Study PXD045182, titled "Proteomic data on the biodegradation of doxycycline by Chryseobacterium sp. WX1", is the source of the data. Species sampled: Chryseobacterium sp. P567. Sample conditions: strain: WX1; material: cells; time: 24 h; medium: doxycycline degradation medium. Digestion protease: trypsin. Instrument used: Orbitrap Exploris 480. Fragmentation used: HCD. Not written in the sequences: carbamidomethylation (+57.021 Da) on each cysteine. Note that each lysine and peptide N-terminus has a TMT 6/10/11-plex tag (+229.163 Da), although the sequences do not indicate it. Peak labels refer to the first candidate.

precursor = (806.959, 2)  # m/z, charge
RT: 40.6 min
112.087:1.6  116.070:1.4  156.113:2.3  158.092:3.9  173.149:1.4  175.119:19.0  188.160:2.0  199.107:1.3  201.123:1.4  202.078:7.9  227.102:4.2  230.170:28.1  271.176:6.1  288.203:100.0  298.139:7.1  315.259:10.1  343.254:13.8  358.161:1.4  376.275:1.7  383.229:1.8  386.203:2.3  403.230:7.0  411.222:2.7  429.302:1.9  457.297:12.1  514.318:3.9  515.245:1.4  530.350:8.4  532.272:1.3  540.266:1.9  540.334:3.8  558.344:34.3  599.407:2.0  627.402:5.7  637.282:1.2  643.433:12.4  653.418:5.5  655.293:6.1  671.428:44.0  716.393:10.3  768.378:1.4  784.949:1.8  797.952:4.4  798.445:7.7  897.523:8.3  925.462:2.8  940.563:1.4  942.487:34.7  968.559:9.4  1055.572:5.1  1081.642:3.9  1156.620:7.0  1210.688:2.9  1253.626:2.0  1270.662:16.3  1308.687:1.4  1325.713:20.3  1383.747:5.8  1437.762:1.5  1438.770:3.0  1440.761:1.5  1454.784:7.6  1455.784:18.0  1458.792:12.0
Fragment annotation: y1 175.119, y2 288.203, y3 403.230, y4 532.272, y6 716.393, y8 942.487, y9 1055.572, y10 1156.620, y11 1270.662, b1 343.254, b2 457.297, b3 558.344, b4 671.428, b6 897.523, b7 968.559, b8 1081.642, b9 1210.688, b10 1325.713, y1-NH3 158.092, y2-NH3 271.176, y3-NH3 386.203, y4-NH3 515.245, y8-NH3 925.462, y11-NH3 1253.626, b3-H2O 540.334, b4-H2O 653.418, b10-NH3 1308.687, a1 315.259, a2 429.302, a3 530.350, a4 643.433, a7 940.563, precursor-H2O²⁺ 797.952, precursor-NH3²⁺ 798.445, internal PE-CO 199.107, internal PE 227.102, internal PEA 298.139, internal IED 358.161, internal IPEA 411.222, internal PEAIE 540.266, internal PEAIED 655.293, imm. R-NH3 112.087, whole tag 230.170
Rank 1: LNTIPEAIEDLR
Confidence: 99%
Mods: only the fixed ones; Formula: C68[13C]4H122N17[15N]O23; Matched intensity: 85%; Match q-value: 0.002; Source protein: 3,4-dihydroxy-2-butanone 4-phosphate synthase (ribB, A0A1Z3W4F4); Residues: 6-17; Observed mass: 1611.903 Da; Order not shown by the fragments: P5-E6